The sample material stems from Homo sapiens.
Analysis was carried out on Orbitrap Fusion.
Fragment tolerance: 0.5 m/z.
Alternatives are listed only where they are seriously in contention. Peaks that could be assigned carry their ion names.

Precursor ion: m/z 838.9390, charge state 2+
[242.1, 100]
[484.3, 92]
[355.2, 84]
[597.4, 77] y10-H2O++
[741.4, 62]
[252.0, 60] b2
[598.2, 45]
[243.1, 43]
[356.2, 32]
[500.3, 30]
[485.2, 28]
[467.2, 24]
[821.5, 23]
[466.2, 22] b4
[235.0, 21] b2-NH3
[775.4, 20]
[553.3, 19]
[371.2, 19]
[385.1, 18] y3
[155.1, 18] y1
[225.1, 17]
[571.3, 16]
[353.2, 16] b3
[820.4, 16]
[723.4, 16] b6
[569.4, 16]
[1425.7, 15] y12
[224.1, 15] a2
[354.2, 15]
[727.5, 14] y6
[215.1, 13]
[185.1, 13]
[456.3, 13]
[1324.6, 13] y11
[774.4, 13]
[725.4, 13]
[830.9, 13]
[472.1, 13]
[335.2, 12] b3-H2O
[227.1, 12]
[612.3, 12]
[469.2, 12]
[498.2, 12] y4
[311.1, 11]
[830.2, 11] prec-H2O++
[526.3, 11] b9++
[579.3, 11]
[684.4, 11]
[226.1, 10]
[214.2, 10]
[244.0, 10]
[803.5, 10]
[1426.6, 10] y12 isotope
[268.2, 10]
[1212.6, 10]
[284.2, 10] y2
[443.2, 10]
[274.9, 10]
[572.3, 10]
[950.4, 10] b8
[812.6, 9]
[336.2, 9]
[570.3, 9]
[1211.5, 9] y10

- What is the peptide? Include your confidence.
  NHTLQEQVTQLTEK[Label:13C(6)15N(2)]
Match probability: 99%
Lower-ranked matches: -

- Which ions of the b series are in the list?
  b2, b3, b4, b6, b8 and b9.

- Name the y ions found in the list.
  y1, y2, y3, y4, y6, y10, y11 and y12.

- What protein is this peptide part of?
  Early endosome antigen 1 (EEA1, Q15075), residues 570 to 583.